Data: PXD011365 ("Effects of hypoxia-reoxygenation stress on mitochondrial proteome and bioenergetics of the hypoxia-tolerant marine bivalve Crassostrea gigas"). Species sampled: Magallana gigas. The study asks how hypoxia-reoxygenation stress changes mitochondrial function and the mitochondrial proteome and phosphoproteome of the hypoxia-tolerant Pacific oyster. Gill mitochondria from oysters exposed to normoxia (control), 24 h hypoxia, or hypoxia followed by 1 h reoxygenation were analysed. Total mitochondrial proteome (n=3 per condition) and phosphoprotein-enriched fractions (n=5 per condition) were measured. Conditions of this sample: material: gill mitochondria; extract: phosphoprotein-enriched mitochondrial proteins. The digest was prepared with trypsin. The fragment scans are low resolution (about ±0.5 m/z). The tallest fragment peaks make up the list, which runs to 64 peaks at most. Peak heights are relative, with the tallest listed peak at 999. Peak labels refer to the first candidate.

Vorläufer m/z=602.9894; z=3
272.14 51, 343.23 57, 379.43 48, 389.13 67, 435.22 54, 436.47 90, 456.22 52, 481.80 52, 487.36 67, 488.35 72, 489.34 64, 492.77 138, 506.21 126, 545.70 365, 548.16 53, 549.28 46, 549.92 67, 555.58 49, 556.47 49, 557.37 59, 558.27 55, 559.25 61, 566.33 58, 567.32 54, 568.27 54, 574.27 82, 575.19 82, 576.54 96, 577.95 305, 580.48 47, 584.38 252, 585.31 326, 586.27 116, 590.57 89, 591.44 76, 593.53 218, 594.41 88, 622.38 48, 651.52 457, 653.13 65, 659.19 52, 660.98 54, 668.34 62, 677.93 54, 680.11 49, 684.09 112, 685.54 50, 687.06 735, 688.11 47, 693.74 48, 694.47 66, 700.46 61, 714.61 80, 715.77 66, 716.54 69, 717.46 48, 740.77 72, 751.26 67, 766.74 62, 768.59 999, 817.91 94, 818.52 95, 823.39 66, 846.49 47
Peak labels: 436.47 is y7++; 492.77 is y8++ +I; 577.95 is y10++ +GI; 651.52 is y11++ +F; 687.06 is y12++ +A; 768.59 is y13++ +Y; 817.91 is y14++ +V; 545.70 is y14+++; 584.38 is y15+++ +D; 272.14 is b3+ +GDV; 435.22 is b4+ +Y; 506.21 is b5+ +A; 823.39 is b8+ +FGI
Candidate sequences:
1. GDVYAFGIILHEIFGR, 99%
Modifications: none; Matched intensity: 50%; Backbone bonds with an ion: 8 of 15; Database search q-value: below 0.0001; Precursor neutral mass: 1805.946 Da